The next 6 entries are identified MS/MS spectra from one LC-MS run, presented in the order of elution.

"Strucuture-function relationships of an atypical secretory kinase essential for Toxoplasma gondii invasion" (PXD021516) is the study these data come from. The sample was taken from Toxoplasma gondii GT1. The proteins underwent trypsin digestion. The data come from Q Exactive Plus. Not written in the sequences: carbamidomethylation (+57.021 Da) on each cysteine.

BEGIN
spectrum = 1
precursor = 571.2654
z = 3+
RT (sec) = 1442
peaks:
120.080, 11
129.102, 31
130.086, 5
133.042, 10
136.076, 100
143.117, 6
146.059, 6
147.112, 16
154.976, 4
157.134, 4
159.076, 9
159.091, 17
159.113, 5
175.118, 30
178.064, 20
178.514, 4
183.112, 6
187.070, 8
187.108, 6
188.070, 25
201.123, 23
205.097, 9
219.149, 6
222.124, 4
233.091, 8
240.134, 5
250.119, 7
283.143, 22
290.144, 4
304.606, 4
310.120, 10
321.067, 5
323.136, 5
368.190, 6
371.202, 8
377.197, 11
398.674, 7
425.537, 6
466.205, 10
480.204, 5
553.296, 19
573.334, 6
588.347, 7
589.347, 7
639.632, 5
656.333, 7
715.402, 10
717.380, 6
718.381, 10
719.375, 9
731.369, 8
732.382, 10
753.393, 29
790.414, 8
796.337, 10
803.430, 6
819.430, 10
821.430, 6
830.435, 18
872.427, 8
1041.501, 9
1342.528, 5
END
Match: YDSVHGHYPGEVSHK - strong
Peaks accounted for: 129.102 is y1-H2O; 130.086 is y1-NH3; 136.076 is Imm-Y; 147.112 is y1; 368.190 is y7-H2O++; 371.202 is y3; 377.197 is y7++; 398.674 is b7++; 480.204 is b8++; 656.333 is y6; 753.393 is y7; 796.337 is b7

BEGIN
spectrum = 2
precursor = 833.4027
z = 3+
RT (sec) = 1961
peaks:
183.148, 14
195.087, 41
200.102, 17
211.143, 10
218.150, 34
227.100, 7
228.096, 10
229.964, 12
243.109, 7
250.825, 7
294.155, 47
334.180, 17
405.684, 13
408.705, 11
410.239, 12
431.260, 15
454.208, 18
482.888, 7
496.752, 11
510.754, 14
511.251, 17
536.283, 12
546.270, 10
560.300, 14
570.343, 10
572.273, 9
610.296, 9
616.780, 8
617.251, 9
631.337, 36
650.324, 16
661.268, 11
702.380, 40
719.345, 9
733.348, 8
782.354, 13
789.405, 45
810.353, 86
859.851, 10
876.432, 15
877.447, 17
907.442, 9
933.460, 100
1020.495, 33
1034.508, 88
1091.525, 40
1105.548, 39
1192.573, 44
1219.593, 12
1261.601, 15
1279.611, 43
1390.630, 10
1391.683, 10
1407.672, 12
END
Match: GHVLENCPLAQSSATGSSAAENVAK - very strong
Peaks accounted for: 183.148 is PL-CO internal; 195.087 is b2; 200.102 is AQ internal; 211.143 is PL internal; 218.150 is y2; 294.155 is b3; 405.684 is b7++; 410.239 is PLAQ internal; 431.260 is y4; 454.208 is b8++; 510.754 is b9++; 511.251 is b9++ 13C; 536.283 is b5; 546.270 is b10++; 560.300 is y5; 610.296 is b11++; 631.337 is y6; 650.324 is b6; 702.380 is y7; 789.405 is y8; 810.353 is b7; 876.432 is y9; 933.460 is y10; 1020.495 is b9; 1034.508 is y11; 1091.525 is b10; 1105.548 is y12; 1192.573 is y13; 1219.593 is b11; 1261.601 is y14-H2O; 1279.611 is y14; 1390.630 is y15-NH3; 1407.672 is y15

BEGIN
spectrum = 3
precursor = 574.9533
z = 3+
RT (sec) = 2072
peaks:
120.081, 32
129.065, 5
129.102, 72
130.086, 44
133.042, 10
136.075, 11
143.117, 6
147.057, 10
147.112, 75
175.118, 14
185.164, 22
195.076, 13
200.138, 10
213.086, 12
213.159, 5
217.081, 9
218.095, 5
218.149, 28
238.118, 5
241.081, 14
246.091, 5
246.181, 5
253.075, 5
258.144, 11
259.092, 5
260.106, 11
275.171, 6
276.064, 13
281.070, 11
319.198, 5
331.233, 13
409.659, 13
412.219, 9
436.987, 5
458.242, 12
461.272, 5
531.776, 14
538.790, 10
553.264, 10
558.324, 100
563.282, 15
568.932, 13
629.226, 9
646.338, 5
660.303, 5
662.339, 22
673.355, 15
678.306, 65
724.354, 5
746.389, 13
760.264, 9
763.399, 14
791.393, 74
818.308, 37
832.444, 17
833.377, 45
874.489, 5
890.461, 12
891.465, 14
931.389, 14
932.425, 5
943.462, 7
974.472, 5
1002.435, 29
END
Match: KGDYVDIVCDPSVQK - very strong
Peaks accounted for: 129.102 is y1-H2O; 130.086 is y1-NH3; 133.042 is Imm-C(cam); 136.075 is Imm-Y; 147.112 is y1; 185.164 is IV-CO internal; 213.086 is DP internal; 213.159 is IV internal; 258.144 is y2-NH3; 260.106 is VC internal; 275.171 is y2; 276.064 is CD internal; 412.219 is PSVQ internal; 461.272 is y4; 558.324 is y5; 563.282 is b5; 660.303 is b6-H2O; 673.355 is y6; 678.306 is b6; 763.399 is a7; 791.393 is b7; 833.377 is y7; 890.461 is b8; 891.465 is b8 13C

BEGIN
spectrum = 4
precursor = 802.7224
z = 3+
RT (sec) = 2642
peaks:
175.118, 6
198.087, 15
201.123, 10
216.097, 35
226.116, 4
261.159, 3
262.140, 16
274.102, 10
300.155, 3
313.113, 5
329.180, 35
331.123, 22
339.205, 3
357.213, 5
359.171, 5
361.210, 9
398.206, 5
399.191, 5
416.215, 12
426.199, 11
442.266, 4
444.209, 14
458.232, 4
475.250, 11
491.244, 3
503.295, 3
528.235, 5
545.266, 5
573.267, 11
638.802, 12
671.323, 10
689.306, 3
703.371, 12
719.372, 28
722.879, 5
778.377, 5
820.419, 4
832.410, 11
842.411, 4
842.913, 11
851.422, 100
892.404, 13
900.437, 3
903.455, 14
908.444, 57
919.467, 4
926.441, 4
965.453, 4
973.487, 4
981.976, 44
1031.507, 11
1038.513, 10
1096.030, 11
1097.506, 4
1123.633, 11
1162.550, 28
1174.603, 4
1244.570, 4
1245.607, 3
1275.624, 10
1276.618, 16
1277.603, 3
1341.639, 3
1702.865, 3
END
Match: GSADLFNPCGGRPASVTPFNVDK - very strong
Peaks accounted for: 198.087 is b3-H2O; 201.123 is VT internal; 216.097 is b3; 261.159 is LF internal; 262.140 is y2; 274.102 is SAD internal; 300.155 is ADL internal; 313.113 is b4-H2O; 331.123 is b4; 359.171 is FNP internal; 361.210 is y3; 416.215 is a5; 426.199 is b5-H2O; 444.209 is b5; 475.250 is y4; 528.235 is PCGGR internal; 573.267 is b6-H2O; 719.372 is y6; 722.879 is y14++; 820.419 is y7; 842.411 is y16-H2O++; 842.913 is y16-NH3++; 851.422 is y16++; 908.444 is y17++; 981.976 is y18++; 1038.513 is y19++; 1096.030 is y20++; 1174.603 is y11

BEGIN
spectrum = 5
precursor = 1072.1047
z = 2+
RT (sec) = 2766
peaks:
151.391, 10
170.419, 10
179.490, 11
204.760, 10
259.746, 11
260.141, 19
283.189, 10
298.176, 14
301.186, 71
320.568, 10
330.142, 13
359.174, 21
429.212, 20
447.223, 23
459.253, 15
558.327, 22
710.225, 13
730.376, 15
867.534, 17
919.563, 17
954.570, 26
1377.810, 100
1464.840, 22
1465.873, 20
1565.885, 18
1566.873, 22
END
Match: VYTTLTSPVVQSPIVVGTPGK - strong
Peaks accounted for: 298.176 is SPI internal; 301.186 is y3; 447.223 is b4-H2O; 459.253 is y5; 558.327 is y6; 867.534 is y9; 954.570 is y10; 1377.810 is y14; 1464.840 is y15; 1565.885 is y16

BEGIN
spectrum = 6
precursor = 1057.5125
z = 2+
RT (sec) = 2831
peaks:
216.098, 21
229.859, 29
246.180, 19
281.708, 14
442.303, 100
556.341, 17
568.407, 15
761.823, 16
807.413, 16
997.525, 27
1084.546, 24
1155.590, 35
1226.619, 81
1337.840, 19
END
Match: STSQQNEIAASYFMNPVVK - strong
Peaks accounted for: 216.098 is SQ internal; 246.180 is y2; 442.303 is y4; 556.341 is y5; 997.525 is y8; 1084.546 is y9; 1155.590 is y10; 1226.619 is y11